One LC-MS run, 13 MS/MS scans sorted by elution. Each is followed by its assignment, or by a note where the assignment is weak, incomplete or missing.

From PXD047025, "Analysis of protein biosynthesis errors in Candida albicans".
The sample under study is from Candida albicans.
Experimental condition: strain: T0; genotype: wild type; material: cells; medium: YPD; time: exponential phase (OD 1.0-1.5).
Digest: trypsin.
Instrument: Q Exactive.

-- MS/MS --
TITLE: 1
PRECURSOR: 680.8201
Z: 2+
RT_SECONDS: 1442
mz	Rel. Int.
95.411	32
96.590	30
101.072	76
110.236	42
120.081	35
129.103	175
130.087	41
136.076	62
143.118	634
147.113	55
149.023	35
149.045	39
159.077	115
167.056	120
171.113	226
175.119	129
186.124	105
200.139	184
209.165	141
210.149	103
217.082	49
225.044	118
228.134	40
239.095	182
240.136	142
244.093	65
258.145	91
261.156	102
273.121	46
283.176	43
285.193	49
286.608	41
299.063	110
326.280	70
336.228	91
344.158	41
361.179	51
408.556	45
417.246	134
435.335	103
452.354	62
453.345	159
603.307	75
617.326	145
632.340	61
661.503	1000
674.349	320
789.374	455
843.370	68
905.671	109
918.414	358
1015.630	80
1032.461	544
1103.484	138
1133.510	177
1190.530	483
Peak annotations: y1 +R = 175.119; y3 +LE = 417.246; y4 +E[Carbamidomethyl] = 603.307; y5 +A = 674.349; y6 +D = 789.374; y7 +E = 918.414; y8 +N = 1032.461; y10 +SA = 1190.530; b2 +AV = 171.113; b3 +S = 258.145; b3-H2O = 240.136; a2 = 143.118; int SA = 159.077; int NE = 244.093; int SAN = 273.121
Best hit: AVSANEDAE[Carbamidomethyl]LER
Est. probability: 0.60
Competing matches: AVSANEDAELE[Carbamidomethyl]R - 0.05; AVSANED[Carbamidomethyl]AELER - 0.05; none of these - 0.30
The doubt is over which residue is modified.
Neutral mass: 1359.626 Da

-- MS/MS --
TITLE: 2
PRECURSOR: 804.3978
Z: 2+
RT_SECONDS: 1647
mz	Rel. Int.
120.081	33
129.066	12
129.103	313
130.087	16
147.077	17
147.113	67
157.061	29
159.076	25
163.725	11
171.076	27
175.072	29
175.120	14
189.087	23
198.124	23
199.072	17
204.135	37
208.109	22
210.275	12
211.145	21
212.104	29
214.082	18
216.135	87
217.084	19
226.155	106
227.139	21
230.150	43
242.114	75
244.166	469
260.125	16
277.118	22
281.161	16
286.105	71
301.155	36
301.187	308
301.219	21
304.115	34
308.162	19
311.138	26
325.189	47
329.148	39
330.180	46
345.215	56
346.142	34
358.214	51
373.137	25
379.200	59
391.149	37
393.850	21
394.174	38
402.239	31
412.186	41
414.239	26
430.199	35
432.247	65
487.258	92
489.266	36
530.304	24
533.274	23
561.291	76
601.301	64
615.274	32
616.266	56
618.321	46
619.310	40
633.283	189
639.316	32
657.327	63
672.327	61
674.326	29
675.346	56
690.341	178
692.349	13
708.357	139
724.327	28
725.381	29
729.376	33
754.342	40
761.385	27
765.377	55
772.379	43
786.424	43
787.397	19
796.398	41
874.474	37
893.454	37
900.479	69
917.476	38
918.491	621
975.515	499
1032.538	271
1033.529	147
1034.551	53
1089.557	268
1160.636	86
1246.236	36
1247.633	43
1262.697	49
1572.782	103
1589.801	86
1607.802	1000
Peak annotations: y1 +K = 147.113; y2 +P = 244.166; y3 +T = 345.215; y4 +S = 432.247; y6 +FE[Carbamidomethyl] = 765.377; y8 +PL = 975.515; y9 +N = 1089.557; b2 +SS = 175.072; b3 +E = 304.115; b4 +S = 391.149; b6 +KN = 633.283; y1-H2O = 129.103; y1-NH3 = 130.087; y2-H2O = 226.155; y2-NH3 = 227.139; y4-H2O = 414.239; y12-H2O²⁺ = 708.357; b2-H2O = 157.061; b3-H2O = 286.105; b4-H2O = 373.137; b6-H2O = 615.274; b6-NH3 = 616.266; a2 = 147.077; p = 1607.802; int NPL = 325.189; int SKN = 330.180; int PLF = 358.214; imm F = 120.081
Best hit: SSESKNPLFE[Carbamidomethyl]STPK
Est. probability: 0.45
Competing matches: none of these - 0.55
Neutral mass: 1606.781 Da

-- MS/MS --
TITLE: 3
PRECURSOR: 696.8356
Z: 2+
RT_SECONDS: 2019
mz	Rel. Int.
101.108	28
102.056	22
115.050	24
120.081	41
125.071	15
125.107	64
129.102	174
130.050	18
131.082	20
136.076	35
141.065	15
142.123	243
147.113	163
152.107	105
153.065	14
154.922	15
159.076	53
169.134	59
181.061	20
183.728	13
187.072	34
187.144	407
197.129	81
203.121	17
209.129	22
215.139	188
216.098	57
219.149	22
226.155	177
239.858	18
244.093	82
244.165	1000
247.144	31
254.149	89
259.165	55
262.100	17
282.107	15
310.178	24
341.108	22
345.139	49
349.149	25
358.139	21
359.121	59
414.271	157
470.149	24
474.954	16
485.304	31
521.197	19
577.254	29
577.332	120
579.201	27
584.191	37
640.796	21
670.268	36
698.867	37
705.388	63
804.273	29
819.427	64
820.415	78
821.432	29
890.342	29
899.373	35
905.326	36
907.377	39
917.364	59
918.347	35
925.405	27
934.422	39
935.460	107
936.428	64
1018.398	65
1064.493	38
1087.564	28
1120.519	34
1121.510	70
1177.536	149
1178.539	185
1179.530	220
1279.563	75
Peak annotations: y1 +K = 147.113; y2 +P = 244.165; y4 +GI = 414.271; y5 +Y = 577.332; y6 +Q = 705.388; y7 +N[Deamidated] = 820.415; y8 +D = 935.460; y9 +E = 1064.493; y10 +G = 1121.510; y11 +G = 1178.539; y12 +T = 1279.563; b2 +LT = 215.139; y1-H2O = 129.102; y2-H2O = 226.155; b2-H2O = 197.129; b3-H2O = 254.149; b7-H2O = 670.268; b10-H2O = 1018.398; a2 = 187.144; int GG = 115.050; int TG-CO = 131.082; int TG-H2O = 141.065; int TG = 159.076; int GE = 187.072; int TGG = 216.098; int N[Deamidated]Q = 244.093; int TGGE = 345.139; int QYG = 349.149; int DN[Deamidated]Q = 359.121; imm K = 101.108; imm E = 102.056; imm Y = 136.076
Best hit: LTGGEDN[Deamidated]QYGIPK
Est. probability: 0.98
Modifications: deamidation on N7; Elemental formula: C60H93N15O23; Explained intensity: 65%; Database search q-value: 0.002; From protein: Small ribosomal subunit protein RACK1 (ASC1, P83774); Residues: 47-59; Neutral mass: 1391.657 Da; Residues whose order the peaks leave open: G10-I11

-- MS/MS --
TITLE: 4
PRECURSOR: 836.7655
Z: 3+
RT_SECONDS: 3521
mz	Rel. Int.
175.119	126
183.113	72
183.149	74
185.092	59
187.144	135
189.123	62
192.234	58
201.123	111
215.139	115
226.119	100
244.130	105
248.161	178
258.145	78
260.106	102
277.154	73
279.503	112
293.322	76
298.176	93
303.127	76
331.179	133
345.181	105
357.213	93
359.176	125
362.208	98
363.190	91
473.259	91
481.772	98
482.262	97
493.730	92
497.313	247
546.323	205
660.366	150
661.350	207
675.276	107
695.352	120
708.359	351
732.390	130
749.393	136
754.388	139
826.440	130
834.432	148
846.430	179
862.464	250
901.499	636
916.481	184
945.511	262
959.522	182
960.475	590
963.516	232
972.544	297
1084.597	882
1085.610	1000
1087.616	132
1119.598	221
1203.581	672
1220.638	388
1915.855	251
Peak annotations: y2 +TK = 248.161; y3 +N = 362.208; y5 +AL = 546.323; y6 +N[Deamidated] = 661.350; y6²⁺ = 331.179; y7 +A = 732.390; y8 +N = 846.430; y9 +N = 960.475; y11 +GW = 1203.581; b2 +YL = 277.154; b7 = 749.393; b8 +L = 862.464; b9 +T = 963.516; b9²⁺ = 482.262; y3-NH3 = 345.181; b9-H2O = 945.511; b9-H2O²⁺ = 473.259; int LDK = 357.213
Best hit: YLDKATGLTLTQGWNNAN[Deamidated]ALNTK
Est. probability: 0.90
Competing matches: YLDKATGLTLTQGWNNANALN[Deamidated]TK - 0.05
The doubt is over which residue is modified.
Modifications: deamidation on N18; Elemental formula: C110H174N30O37; Explained intensity: 33%; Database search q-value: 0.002; From protein: Mitochondrial outer membrane protein porin (POR1, P83781); Residues: 61-83; Neutral mass: 2507.275 Da; Residues whose order the peaks leave open: Y1-L2, D3-G7, L10-Q12, G13-W14, A19-L20, T22-K23

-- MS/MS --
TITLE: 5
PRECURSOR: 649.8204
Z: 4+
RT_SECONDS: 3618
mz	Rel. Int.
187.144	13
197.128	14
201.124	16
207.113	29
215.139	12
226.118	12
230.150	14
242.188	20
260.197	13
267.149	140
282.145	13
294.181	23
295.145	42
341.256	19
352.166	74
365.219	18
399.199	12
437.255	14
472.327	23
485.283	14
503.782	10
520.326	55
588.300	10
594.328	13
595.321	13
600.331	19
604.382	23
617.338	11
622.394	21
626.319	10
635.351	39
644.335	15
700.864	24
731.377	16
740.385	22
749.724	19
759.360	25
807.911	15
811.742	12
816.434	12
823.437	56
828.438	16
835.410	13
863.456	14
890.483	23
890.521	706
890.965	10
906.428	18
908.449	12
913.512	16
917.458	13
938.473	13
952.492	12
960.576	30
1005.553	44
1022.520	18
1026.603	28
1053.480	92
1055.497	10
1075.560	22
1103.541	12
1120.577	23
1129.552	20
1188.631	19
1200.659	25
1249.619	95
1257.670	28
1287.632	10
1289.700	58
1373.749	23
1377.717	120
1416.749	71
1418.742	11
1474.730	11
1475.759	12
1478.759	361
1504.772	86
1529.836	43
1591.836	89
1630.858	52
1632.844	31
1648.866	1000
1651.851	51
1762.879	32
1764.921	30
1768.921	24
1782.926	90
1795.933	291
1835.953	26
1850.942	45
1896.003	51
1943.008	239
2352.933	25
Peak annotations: y4 = 472.327; y5²⁺ +D = 294.181; y11 = 1373.749; y14²⁺ +SGQ = 823.437; y15 +H = 1782.926; y16 +I = 1896.003; y19³⁺ +GFM[Oxidation] = 749.724; y21³⁺ +AD = 811.742; y15-H2O = 1764.921; a2 = 207.113
Best hit: YADGFM[Oxidation]IHSGQPTRD[Carbamidomethyl]FIDIAIR
Est. probability: 0.25
Competing matches: YADGFM[Oxidation]IHSGQPTRDFID[Carbamidomethyl]IAIR - 0.10; none of these - 0.65
The doubt is over which residue is modified.
Neutral mass: 2595.252 Da

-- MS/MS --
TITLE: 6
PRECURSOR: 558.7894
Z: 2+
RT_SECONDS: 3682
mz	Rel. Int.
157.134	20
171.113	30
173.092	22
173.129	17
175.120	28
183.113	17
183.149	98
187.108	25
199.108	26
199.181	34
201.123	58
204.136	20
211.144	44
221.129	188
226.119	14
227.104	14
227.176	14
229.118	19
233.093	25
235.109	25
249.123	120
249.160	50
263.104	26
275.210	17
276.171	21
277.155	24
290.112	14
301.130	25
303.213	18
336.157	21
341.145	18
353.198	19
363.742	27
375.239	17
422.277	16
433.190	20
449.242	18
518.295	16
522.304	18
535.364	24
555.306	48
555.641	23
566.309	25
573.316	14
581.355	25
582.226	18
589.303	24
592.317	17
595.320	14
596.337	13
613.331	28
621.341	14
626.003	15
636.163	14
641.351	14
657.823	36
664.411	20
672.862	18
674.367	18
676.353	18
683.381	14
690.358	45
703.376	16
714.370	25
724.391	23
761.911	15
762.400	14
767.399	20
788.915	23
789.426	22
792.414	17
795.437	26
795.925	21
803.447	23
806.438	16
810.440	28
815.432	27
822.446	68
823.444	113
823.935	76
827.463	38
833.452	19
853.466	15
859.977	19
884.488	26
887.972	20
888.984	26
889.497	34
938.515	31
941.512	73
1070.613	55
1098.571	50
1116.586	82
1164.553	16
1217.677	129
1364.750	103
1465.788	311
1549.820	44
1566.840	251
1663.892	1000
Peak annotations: y2 +KK = 275.210; y3 +F = 422.277; y4 +L = 535.364; y5 +E = 664.411; y6 +Y = 827.463; y7 +G = 884.488; y8 +G = 941.512; b2 +[Formyl]-FG = 233.093; b3 +G = 290.112; b5 +YE = 582.226; y6-NH3 = 810.440
Best hit: [Formyl]-FGGYELFKK
Est. probability: 0.40
Competing matches: none of these - 0.60
Neutral mass: 1115.564 Da

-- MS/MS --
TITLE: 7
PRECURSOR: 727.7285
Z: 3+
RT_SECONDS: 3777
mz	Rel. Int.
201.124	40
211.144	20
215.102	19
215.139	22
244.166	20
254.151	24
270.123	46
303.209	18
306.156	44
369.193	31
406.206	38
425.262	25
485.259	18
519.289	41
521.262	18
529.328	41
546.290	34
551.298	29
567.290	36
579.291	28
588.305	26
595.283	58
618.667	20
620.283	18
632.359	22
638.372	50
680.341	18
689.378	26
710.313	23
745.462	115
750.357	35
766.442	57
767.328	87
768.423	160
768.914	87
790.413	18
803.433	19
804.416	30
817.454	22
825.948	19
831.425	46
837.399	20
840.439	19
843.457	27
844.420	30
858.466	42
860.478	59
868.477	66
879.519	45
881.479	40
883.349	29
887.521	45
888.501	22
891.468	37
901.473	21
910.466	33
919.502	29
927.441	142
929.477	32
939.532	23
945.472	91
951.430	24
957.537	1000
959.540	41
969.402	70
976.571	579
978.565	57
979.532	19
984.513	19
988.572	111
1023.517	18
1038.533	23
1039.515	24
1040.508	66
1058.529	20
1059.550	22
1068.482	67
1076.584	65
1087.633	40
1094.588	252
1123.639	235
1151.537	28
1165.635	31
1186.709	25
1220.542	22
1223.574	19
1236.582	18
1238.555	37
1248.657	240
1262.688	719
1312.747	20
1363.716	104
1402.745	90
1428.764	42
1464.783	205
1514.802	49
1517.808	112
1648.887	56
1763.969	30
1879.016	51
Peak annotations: y3 +HIR = 425.262; y5 +NV = 638.372; y6 +Q = 766.442; y7 +L = 879.519; y8 +P = 976.571; y9 +F = 1123.639; b7 = 844.420; b9 +TI = 1058.529; y4-NH3²⁺ = 254.151; y8-NH3 = 959.540; y15-H2O = 1763.969; b8-H2O = 927.441; b9-NH3²⁺ = 521.262
Best hit: [Formyl]-EIEKSTQTIFPLQNVHIR
Est. probability: 0.15
Competing matches: EIEKS[Formyl]TQTIFPLQNVHIR - 0.15; EIEKST[Formyl]QTIFPLQNVHIR - 0.05; none of these - 0.65
The doubt is over which residue is modified.
Neutral mass: 2180.164 Da

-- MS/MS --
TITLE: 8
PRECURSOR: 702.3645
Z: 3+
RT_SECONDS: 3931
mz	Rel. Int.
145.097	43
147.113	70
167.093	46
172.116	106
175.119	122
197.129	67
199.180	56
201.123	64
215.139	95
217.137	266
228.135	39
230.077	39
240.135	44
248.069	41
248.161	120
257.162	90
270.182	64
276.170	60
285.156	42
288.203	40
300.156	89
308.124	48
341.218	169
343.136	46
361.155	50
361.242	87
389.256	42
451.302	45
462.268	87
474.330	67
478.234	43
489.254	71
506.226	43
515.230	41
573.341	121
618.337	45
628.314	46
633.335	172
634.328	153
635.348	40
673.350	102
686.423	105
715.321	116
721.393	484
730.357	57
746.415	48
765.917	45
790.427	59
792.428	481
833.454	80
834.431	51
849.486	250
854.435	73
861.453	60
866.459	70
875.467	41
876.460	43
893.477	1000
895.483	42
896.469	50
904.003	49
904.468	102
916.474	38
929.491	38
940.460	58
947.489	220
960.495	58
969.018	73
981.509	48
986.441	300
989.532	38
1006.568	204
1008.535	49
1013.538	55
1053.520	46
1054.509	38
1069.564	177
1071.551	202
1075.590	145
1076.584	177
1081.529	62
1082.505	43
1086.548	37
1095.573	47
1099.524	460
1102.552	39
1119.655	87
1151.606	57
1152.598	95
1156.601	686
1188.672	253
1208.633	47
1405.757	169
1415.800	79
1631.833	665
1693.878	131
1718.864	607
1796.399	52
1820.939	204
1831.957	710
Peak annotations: y1 +K = 147.113; y2 +T = 248.161; y3 +L = 361.242; y4 +L = 474.330; y6 +SC[Carbamidomethyl] = 721.393; y7 +A = 792.428; y8 +T = 893.477; y9 +I = 1006.568; y10 +L = 1119.655; b2 +[Formyl]-LK = 270.182; b9 = 986.441; b10 +L = 1099.524; y8-H2O = 875.467; y8-NH3 = 876.460; y9-NH3 = 989.532; b10-H2O = 1081.529; b10-NH3 = 1082.505; int SC[Carbamidomethyl]L = 361.155
Best hit: [Formyl]-LKDENDVSGLITASC[Carbamidomethyl]LLTK
Est. probability: 0.45
Competing matches: LKDENDVS[Formyl]GLITASC[Carbamidomethyl]LLTK - 0.40; none of these - 0.15
The doubt is over which residue is modified.
From protein: NADH-cytochrome b5 reductase 2 (MCR1, Q59M70); Residues: 75-93; Neutral mass: 2104.072 Da

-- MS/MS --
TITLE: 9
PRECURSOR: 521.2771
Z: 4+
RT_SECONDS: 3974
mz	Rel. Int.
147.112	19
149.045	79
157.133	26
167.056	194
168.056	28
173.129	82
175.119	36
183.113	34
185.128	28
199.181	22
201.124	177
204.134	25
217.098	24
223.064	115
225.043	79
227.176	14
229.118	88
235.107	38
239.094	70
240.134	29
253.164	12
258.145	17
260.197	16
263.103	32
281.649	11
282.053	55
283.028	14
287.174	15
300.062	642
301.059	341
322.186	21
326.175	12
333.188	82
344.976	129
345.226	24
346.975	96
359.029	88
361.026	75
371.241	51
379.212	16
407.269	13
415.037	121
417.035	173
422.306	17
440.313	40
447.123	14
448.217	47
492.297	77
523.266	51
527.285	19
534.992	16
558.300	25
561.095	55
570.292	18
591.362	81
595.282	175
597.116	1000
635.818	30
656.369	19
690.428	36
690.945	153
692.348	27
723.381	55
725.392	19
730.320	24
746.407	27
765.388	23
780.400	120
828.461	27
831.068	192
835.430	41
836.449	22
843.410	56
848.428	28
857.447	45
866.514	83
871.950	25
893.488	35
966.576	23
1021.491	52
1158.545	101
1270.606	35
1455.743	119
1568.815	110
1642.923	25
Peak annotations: y1 +R = 175.119; y3 +TG = 333.188; y4 +D = 448.217; y5 +F = 595.282; y6 +K[Carbamidomethyl] = 780.400; y7 +I = 893.488; y10 +DDF = 1270.606; y11²⁺ +I = 692.348; y13 +GK = 1568.815; y14²⁺ +T = 835.430; b2 +ID = 229.118; a2 = 201.124
Best hit: IDLATGKIDDFIK[Carbamidomethyl]FDTGR
Est. probability: 0.35
Competing matches: IDLATGKIDD[Carbamidomethyl]FIKFDTGR - 0.20; IDLATGKID[Carbamidomethyl]DFIKFDTGR - 0.20; none of these - 0.25
The doubt is over which residue is modified.
Neutral mass: 2081.079 Da

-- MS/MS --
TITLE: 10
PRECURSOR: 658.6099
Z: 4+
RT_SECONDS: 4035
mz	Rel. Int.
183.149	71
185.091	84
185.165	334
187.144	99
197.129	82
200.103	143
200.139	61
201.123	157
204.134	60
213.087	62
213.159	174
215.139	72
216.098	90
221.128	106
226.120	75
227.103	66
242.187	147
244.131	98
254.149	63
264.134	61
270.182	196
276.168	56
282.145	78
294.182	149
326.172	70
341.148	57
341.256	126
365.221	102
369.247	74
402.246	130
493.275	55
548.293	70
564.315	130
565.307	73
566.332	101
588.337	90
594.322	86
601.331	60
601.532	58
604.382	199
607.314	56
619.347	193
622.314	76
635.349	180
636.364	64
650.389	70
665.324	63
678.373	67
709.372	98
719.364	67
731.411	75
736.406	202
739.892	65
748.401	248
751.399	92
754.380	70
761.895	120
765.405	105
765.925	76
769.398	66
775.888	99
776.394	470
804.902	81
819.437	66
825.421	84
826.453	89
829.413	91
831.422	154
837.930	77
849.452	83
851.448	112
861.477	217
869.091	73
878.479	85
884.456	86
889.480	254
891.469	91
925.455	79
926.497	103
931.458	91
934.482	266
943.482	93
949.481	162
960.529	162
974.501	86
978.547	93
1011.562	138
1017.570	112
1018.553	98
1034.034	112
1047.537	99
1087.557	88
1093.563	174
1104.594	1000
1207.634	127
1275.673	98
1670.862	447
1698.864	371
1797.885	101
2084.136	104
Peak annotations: y2 +FK = 294.182; y3 +A = 365.221; y4 +Q = 493.275; y5 +A = 564.315; y6 +A = 635.349; y7 +T = 736.406; y9 +KN = 978.547; y10 +D = 1093.563; y14²⁺ = 761.895; y16 +QF = 1797.885; b2 +[Formyl]-LK = 270.182; b3 +V = 369.247; b6 +PPS = 650.389; y7-NH3 = 719.364; y9-H2O = 960.529; y13-H2O²⁺ = 709.372; a2 = 242.187; a3 = 341.256
Best hit: [Formyl]-LKVPPSIAQFSQTLDKNTAAQAFK
Est. probability: 0.35
Competing matches: LKVPPS[Formyl]IAQFSQTLDKNTAAQAFK - 0.20; LKVPPSIAQFS[Formyl]QTLDKNTAAQAFK - 0.15; LKVPPSIAQFSQT[Formyl]LDKNTAAQAFK - 0.10; none of these - 0.20
The doubt is over which residue is modified.
Neutral mass: 2630.410 Da

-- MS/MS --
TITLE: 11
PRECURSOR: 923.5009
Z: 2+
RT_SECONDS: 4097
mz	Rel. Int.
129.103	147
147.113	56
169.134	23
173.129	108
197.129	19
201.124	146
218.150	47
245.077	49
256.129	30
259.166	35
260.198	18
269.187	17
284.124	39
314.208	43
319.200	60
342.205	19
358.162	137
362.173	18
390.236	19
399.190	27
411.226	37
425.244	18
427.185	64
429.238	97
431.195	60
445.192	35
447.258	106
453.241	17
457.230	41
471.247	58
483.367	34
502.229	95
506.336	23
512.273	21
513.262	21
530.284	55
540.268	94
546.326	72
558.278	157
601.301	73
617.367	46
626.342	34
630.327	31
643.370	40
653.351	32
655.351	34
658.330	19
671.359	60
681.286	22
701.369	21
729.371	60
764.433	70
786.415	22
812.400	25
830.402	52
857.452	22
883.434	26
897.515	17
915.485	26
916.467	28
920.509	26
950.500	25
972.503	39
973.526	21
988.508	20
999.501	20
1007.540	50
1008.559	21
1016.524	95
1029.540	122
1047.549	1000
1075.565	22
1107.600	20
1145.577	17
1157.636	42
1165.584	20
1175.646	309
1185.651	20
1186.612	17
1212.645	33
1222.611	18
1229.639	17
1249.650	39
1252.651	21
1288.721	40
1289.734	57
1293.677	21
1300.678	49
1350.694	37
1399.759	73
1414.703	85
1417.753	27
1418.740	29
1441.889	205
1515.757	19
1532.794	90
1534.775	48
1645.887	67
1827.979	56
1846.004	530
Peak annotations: y1 +K = 147.113; y2 +A = 218.150; y3 +T = 319.200; y4 +A = 390.236; y5 +G = 447.258; y6 +V = 546.326; y7 +A = 617.367; y8 +F = 764.433; y9 +E[Carbamidomethyl] = 950.500; y10 +P = 1047.549; y11 +K = 1175.646; y12 +L = 1288.721; y14 +DE = 1532.794; y15 +L = 1645.887; b2 +SL = 201.124; b3 +L = 314.208; b4 +D = 429.238; b5 +E = 558.278; b6 +L = 671.359; b10 = 1229.639; b11 +A = 1300.678; b12 +V = 1399.759; y1-H2O = 129.103; y10-H2O = 1029.540; y11-H2O = 1157.636; y14-NH3 = 1515.757; b4-H2O = 411.226; b5-H2O = 540.268; b6-H2O = 653.351; a2 = 173.129; a5 = 530.284; a6 = 643.370; p = 1846.004; int DE = 245.077; int PE[Carbamidomethyl]-CO = 256.129; int PE[Carbamidomethyl] = 284.124; int LLD = 342.205; int LDE = 358.162; int PE[Carbamidomethyl]F = 431.195; int LLDE = 471.247; int PE[Carbamidomethyl]FA = 502.229; int PE[Carbamidomethyl]FAV = 601.301; y12 isotope = 1289.734
Best hit: SLLDELKPE[Carbamidomethyl]FAVGATAK
Est. probability: 0.90
Modifications: carbamidomethylation on E9; Elemental formula: C83H136N20O27; Explained intensity: 70%; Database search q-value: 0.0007; From protein: Small ribosomal subunit protein RACK1 (ASC1, P83774); Residues: 266-282; Neutral mass: 1844.987 Da; Residues whose order the peaks leave open: S1-L2

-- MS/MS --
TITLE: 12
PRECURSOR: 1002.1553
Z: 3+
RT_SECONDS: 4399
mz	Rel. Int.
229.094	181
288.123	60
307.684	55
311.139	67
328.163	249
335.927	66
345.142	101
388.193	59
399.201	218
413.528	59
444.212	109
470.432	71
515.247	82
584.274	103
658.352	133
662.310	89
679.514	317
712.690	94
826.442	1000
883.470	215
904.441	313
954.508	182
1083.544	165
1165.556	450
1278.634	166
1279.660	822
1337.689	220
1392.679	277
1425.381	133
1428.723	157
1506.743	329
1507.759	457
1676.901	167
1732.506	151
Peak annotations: y6 = 658.352; y8 +PA = 826.442; y9 +Q = 954.508; y10 +E = 1083.544; y12 +PV = 1279.660; b3 +ASE[Carbamidomethyl] = 345.142; b4 +V = 444.212; b5 +A = 515.247; b6-H2O = 584.274
Best hit: ASE[Carbamidomethyl]VASFEQVDVSATFPVEQPAPESGLR
Est. probability: 0.25
Competing matches: [Carbamidomethyl]-ASEVASFEQVDVSATFPVEQPAPESGLR - 0.15; none of these - 0.60
The doubt is over which residue is modified.
Neutral mass: 3003.444 Da

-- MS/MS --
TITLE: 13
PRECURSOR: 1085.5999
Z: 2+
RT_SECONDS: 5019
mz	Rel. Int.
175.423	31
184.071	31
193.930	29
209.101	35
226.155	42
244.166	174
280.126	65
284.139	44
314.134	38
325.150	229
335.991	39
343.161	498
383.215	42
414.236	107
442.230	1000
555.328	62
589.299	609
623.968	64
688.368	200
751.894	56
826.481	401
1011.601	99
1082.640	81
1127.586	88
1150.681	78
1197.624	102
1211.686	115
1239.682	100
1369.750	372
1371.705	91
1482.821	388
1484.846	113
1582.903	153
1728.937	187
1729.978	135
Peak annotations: y2 +PK = 244.166; y7 = 826.481; y9 +GK = 1011.601; y10 +A = 1082.640; y11 +E = 1211.686; y13 +GT = 1369.750; y14 +I = 1482.821; b3 +[Formyl]-LSN = 343.161; b4 +V = 442.230; b5 +F = 589.299; b6 +V = 688.368; y2-H2O = 226.155; b3-H2O = 325.150; a4 = 414.236; int PW = 284.139
Best hit: [Formyl]-LSNVFVIGTEAGKPWVSLPK
Est. probability: 0.85
Competing matches: none of these - 0.15
Modifications: formylation on the N-terminus; Elemental formula: C102H160N24O28; Explained intensity: 74%; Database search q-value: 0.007; Neutral mass: 2169.185 Da; Residues whose order the peaks leave open: L1-N3, G8-T9, G12-K13, P14-L18, P19-K20